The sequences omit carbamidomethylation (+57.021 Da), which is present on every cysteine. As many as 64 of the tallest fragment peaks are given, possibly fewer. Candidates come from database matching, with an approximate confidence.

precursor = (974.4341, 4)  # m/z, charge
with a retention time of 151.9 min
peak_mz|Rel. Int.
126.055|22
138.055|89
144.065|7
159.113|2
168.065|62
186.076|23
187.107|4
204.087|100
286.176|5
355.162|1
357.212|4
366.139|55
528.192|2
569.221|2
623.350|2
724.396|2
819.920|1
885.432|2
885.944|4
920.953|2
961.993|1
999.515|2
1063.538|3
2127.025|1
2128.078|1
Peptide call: SVVAPAADGGFNLTSTFLR plus an N-glycan near 1972 Da; its composition is open [90%]
Explained peaks:
* 138.055 = ox HexNAc fragment
* 144.065 = ox HexNAc fragment
* 159.113 = a2
* 168.065 = ox HexNAc-2H2O
* 186.076 = ox HexNAc-H2O
* 187.107 = b2
* 204.087 = ox HexNAc
* 286.176 = b3
* 355.162 = internal PAAD
* 357.212 = b4
* 366.139 = ox HexHexNAc
* 528.192 = ox Hex2HexNAc
* 623.350 = y5
* 724.396 = y6
* 961.993 = Y0(2+)
* 1063.538 = Y1(2+)

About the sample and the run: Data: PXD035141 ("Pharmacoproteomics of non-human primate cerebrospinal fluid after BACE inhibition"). Sample species: Macaca mulatta. Conditions of this sample: material: cerebrospinal fluid. Proteins were digested with trypsin. The peptide ions were fragmented by HCD; the mass spectrometer was Q Exactive.